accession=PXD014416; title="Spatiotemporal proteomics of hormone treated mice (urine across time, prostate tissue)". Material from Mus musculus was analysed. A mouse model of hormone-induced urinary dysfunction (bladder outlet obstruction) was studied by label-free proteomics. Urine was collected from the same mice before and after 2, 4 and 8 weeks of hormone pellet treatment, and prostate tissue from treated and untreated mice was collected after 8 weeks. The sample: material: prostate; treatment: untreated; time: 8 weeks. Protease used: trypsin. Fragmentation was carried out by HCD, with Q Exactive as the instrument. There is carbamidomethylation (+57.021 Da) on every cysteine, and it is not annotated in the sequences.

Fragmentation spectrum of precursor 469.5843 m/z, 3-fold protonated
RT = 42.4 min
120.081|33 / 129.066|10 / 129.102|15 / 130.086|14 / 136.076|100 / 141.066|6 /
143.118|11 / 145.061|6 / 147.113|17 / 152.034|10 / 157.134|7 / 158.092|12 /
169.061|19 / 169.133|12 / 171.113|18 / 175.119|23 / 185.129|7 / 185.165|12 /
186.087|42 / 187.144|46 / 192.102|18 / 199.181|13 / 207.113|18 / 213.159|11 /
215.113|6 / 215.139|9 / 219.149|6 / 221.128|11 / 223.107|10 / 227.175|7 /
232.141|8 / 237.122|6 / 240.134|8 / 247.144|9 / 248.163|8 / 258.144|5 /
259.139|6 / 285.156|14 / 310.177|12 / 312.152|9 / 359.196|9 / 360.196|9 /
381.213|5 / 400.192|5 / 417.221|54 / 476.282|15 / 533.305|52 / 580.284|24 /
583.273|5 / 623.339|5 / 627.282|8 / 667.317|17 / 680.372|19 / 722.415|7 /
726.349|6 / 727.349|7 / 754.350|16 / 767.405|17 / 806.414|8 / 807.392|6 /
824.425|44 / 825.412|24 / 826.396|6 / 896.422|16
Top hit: GQVLIAASSYGQGR 99%
PTMs: none
Explained intensity: 38%
From protein: TRPM8 channel-associated factor 3 (Tcaf3, Q6QR59)
Species: Mus musculus
Observed mass: 1405.731 Da
Order not fixed by the main ion series: G1-Q2
Matched peaks:
136.076 → immonium Y
417.221 → y4
186.087 → b2
580.284 → y5
175.119 → y1
169.061 → b2-NH3
667.317 → y6
754.350 → y7
896.422 → y9
285.156 → b3
158.092 → a2
360.196 → y3
232.141 → y2
722.415 → b8-H2O
215.113 → y2-NH3
381.213 → b4-NH3
400.192 → y4-NH3
Likely interfering peptide: LGSFGSITR, 2+, precursor 469.26. Ions: b2 171.113, b3 258.144, y4 476.282, y5 533.305, y6 680.372, y7 767.405, y8 824.425